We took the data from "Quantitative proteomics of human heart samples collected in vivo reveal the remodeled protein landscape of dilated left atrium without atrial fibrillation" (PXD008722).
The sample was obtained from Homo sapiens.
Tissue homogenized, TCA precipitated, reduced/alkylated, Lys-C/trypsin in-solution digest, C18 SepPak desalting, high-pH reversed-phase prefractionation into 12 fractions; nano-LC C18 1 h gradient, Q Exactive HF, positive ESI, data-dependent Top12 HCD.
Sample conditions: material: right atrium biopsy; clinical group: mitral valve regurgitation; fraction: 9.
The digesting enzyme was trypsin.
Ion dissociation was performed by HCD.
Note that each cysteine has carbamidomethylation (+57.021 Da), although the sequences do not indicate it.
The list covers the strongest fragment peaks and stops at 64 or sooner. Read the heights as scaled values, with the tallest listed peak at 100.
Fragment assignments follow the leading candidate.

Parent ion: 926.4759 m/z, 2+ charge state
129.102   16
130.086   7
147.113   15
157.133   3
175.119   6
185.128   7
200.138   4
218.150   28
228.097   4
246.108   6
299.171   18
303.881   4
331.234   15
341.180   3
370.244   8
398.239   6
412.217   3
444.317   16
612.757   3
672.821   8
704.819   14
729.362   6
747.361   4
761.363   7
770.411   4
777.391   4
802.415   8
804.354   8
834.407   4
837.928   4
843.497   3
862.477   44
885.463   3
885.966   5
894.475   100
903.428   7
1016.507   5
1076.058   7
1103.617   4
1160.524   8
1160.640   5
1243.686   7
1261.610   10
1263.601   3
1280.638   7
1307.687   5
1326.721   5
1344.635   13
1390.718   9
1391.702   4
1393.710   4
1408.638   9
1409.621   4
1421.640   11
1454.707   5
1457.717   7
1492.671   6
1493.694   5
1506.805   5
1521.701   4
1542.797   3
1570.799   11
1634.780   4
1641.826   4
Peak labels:
mz,ion
147.11,y1
218.15,y2
331.23,y3
444.32,y4
843.50,y7
1103.62,y9
1160.64,y10
1307.69,y11
1454.71,y12
777.39,y13++
834.41,y14++
185.13,b2
299.17,b3
398.24,b4
1408.64,b12
704.82,b12++
761.36,b13++
129.10,y1-H2O
130.09,y1-NH3
200.14,y2-H2O
1390.72,y12-CH4SO
802.42,y14-CH4SO++
1344.64,b12-CH4SO
1457.72,b13-CH4SO
1570.80,b14-CH4SO
157.13,a2
370.24,a4
894.48,precursor-CH4SO++
Peptide matches: {"LANVM(ox)M(ox)GPYRQDLLAK": "secure, 99%"}
PTMs: oxidation on M5 and oxidation on M6; Calculated mass: 1850.9383 Da; Intensity explained: 60%; Backbone bonds with an ion: 11 of 15; Species: Homo sapiens; Measured neutral mass: 1850.937 Da; Stretches of unproven order: L1-A2, P8-Y9, R10-D12